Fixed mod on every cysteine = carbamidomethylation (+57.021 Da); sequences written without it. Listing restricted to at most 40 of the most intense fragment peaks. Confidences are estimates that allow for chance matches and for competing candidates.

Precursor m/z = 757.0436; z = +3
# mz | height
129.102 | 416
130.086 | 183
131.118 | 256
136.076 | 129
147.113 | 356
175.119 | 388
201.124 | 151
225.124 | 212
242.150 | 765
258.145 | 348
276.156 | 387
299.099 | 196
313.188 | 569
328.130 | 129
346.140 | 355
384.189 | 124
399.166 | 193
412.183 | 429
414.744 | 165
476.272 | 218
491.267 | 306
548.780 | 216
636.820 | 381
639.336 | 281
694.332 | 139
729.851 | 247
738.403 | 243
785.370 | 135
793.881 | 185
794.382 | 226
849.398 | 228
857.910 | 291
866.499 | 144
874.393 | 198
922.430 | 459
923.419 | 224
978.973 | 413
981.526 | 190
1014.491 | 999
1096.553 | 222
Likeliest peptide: IQALQ[Deamidated]QQADEAEDRAQGLQR [95%]
Molecular formula: C92H153N31O36; Mass error: -0.2 ppm; Intensity explained: 50%; Bond coverage: 10 of 19; Protein match: Tropomyosin alpha-4 chain (TPM4, P67936); Taxon: Homo sapiens; Observed mass: 2268.109 Da; Order taken from the database: I1-Q2, E10-D13, R14-Q19
Marked peaks:
y1	175.119
b2-NH3	225.124
b2	242.150
b3	313.188
y7²⁺	414.744
y11²⁺	636.820
y12²⁺	694.332
y13²⁺	729.851
y14-NH3²⁺	785.370
y14²⁺	793.881
y14²⁺+i	794.382
y15-NH3²⁺	849.398
y15²⁺	857.910
y16²⁺	922.430
y17²⁺	978.973
y18²⁺	1014.491

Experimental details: Sampled organism(s): Homo sapiens. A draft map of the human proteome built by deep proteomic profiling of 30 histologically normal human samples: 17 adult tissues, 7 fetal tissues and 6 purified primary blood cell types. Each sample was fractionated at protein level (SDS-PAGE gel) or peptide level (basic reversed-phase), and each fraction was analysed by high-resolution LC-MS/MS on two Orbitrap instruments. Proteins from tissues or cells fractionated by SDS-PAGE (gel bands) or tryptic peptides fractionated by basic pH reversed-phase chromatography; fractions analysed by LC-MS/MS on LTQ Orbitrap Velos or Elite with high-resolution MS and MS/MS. The sample: clinical group: histologically normal; time: fetal; material: heart; extract: basic reversed-phase peptide fractionation; method: basic reversed-phase fractionation, LTQ Orbitrap Elite; fraction: 07. The digest was prepared with trypsin. Fragmentation mode: HCD.